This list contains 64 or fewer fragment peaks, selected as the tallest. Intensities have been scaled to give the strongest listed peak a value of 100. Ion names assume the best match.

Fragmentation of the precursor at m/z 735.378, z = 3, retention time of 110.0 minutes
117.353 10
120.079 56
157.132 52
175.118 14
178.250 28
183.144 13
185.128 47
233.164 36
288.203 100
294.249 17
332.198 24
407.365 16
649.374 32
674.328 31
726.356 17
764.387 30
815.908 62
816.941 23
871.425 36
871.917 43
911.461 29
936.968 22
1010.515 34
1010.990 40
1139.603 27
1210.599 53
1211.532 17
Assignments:
F immonium 120.08
a2 157.13
y1 175.12
b2 185.13
y2 288.20
b3 332.20
y5 649.37
y11++ 674.33
y6 764.39
y13++ 815.91
y14-H2O++ 871.43
y14-NH3++ 871.92
y7 911.46
y15++ 936.97
y16++ 1010.52
y10 1210.60
Best candidate: ALFLEPWHADIFDFVDIR - 99%
Modified residues: none; Monoisotopic mass: 2203.1102 Da; Bond coverage: 10 of 17; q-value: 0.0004; Observed mass: 2203.112 Da

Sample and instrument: Experimental condition: organism: Saccharomyces cerevisiae. The digesting enzyme was trypsin. Which fragmentation method? HCD.